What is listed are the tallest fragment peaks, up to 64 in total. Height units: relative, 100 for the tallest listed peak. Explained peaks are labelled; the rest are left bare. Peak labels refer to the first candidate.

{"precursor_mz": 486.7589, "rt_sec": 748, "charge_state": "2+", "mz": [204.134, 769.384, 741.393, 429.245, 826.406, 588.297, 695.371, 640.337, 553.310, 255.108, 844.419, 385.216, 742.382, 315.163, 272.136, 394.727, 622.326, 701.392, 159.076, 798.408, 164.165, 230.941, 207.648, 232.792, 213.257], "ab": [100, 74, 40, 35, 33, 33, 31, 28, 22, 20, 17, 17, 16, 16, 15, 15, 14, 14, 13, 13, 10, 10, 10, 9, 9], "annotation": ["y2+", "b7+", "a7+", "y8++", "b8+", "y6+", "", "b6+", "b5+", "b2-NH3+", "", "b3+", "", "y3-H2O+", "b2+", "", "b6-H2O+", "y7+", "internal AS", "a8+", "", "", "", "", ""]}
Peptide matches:
  DRLPASEGK: high, 99%
Mods: none | Chemical formula: C40H69N13O15 | Matched intensity: 79% | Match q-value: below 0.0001 | From protein: DUF2267 domain-containing protein (aq_888, O67038) | Species: Aquifex aeolicus | Precursor neutral mass: 971.503 Da

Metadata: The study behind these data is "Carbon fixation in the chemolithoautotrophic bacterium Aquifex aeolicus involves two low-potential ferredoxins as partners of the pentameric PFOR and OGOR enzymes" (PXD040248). Biological source: Aquifex aeolicus. Digestion protease: trypsin. Run on Q Exactive, fragmented with HCD.